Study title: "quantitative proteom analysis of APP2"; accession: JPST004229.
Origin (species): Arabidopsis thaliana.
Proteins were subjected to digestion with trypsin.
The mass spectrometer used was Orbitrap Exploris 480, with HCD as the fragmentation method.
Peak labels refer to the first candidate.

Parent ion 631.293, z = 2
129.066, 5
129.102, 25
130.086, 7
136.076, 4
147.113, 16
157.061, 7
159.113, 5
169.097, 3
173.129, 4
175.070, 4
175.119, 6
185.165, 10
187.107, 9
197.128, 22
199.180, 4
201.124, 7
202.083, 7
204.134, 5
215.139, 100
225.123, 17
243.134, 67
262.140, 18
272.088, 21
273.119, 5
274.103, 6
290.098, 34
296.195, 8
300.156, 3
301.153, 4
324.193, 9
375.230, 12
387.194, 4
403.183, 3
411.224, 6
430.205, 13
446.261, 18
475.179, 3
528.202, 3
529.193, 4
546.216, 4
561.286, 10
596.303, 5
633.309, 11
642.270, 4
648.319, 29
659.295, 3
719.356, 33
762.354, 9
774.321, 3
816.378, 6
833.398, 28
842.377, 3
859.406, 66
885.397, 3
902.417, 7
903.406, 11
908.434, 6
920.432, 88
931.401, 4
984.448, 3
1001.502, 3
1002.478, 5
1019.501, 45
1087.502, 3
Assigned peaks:
m/z 157.06: b2-H2O
m/z 175.07: b2
m/z 175.12: y1
m/z 272.09: b3-H2O
m/z 290.10: b3
m/z 403.18: b4
m/z 430.21: y7(2+)
m/z 633.31: y5
m/z 762.35: y6
m/z 842.38: y7-NH3
m/z 859.41: y7
m/z 1087.50: y9
Call: SSDLPEGSQWR
Match confidence: near certain
Modifications: none
Formula: C53H80N16O20
Calculated monoisotopic mass: 1260.5735 Da
Share of listed intensity explained: 20%
Backbone bonds with an ion: 6 of 10
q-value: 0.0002
Further peaks fit a co-eluting peptide: ELVSNASDALDK (2+, m/z 631.32): y1 147.11, b2 243.13, y2 262.14, y4 446.26, y5 561.29, y6 648.32, y7 719.36, b8 816.38, y8 833.40, y9 920.43, y10 1019.50